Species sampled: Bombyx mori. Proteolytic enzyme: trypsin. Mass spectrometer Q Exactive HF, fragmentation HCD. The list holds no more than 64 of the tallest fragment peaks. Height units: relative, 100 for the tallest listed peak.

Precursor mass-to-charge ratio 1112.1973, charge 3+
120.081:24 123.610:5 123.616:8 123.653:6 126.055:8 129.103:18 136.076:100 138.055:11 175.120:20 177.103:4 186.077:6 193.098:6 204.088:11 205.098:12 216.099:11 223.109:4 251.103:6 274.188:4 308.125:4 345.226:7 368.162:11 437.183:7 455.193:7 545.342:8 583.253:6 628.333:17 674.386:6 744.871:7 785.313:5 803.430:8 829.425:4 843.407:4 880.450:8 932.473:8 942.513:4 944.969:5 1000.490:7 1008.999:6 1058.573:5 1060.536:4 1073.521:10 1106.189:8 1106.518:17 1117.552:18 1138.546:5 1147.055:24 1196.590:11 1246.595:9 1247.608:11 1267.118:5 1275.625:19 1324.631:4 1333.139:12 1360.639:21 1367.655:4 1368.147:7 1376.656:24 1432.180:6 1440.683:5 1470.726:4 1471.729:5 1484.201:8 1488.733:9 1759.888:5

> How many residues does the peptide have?
Its length is 30 residues.

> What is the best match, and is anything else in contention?
  FGYSQSDGTVFEQEGTLKNEGQEEESLAVR (confidence 99%)

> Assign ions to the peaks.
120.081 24 immonium F
123.610 5 n/a
123.616 8 n/a
123.653 6 n/a
126.055 8 n/a
129.103 18 n/a
136.076 100 immonium Y
138.055 11 n/a
175.120 20 y1+
177.103 4 a2+
186.077 6 n/a
193.098 6 n/a
204.088 11 n/a
205.098 12 b2+
216.099 11 internal-SQ
223.109 4 internal-YS-CO
251.103 6 internal-YS
274.188 4 y2+
308.125 4 internal-GYS
345.226 7 y3+
368.162 11 b3+
437.183 7 b4-H2O+
455.193 7 b4+
545.342 8 y5+
583.253 6 b5+
628.333 17 n/a
674.386 6 y6+
744.871 7 y13++
785.313 5 b7+
803.430 8 y7+
829.425 4 n/a
843.407 4 n/a
880.450 8 y16++
932.473 8 y8+
942.513 4 n/a
944.969 5 y17++
1000.490 7 y18-NH3++
1008.999 6 y18++
1058.573 5 n/a
1060.536 4 y9+
1073.521 10 y19++
1106.189 8 p-H2O+++
1106.518 17 p-NH3+++
1117.552 18 y10+
1138.546 5 y20-NH3++
1147.055 24 y20++
1196.590 11 y21++
1246.595 9 y11+
1247.608 11 y11+ isotope
1267.118 5 y23-NH3++
1275.625 19 y23++
1324.631 4 y24-NH3++
1333.139 12 y24++
1360.639 21 y12+
1367.655 4 y25-H2O++
1368.147 7 y25-NH3++
1376.656 24 y25++
1432.180 6 y26-NH3++
1440.683 5 y26++
1470.726 4 y13-H2O+
1471.729 5 y13-H2O+ isotope
1484.201 8 y27++
1488.733 9 y13+
1759.888 5 y16+

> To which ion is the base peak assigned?
The m/z 136.076 peak is immonium Y, meaning the immonium ion of tyrosine.

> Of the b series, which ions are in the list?
b2, b3, b4, b5 and b7.

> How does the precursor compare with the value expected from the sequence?
Against the calculated m/z of 1112.1831, the error is +12.8 ppm.

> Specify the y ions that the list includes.
y1, y2, y3, y5, y6, y7, y8, y9, y10, y11, y12, y13, y16, y17, y18, y19, y20, y21, y23, y24, y25, y26 and y27.